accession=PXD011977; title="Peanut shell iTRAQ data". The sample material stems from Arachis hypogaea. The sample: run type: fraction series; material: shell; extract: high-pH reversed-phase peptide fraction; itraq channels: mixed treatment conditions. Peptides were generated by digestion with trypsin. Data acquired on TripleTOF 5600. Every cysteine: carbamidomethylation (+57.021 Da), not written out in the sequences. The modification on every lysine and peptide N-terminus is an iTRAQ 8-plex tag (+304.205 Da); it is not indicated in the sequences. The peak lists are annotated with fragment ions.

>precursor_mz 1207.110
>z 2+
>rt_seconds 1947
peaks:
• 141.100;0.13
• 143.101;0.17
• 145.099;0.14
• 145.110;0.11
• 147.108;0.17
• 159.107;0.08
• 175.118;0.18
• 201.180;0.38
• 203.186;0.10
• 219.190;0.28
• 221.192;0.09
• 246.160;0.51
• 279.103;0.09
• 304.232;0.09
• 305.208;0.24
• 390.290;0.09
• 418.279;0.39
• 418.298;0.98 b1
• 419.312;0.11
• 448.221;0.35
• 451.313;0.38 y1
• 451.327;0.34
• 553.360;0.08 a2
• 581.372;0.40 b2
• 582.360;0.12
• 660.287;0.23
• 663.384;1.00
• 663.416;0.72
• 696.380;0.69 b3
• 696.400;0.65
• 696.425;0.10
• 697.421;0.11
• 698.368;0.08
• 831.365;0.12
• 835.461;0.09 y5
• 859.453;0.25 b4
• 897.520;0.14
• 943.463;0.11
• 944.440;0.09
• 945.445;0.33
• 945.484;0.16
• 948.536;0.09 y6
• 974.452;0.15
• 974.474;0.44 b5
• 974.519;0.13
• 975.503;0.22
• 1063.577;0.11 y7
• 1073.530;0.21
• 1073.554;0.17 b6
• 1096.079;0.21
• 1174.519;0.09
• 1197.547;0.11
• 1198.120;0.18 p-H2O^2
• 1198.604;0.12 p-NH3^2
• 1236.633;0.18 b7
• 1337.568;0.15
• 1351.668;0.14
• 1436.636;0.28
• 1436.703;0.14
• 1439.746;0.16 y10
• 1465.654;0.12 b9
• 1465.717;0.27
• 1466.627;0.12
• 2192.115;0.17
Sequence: IYDYDVYNDLGDPDK
ID confidence: 99%
PTMs: only the fixed ones | Molecular formula: C95[13C]14H161N23[15N]2O36 | Calculated mass: 2412.1946 Da | Intensity explained: 30% | Bonds covered: 11 of 14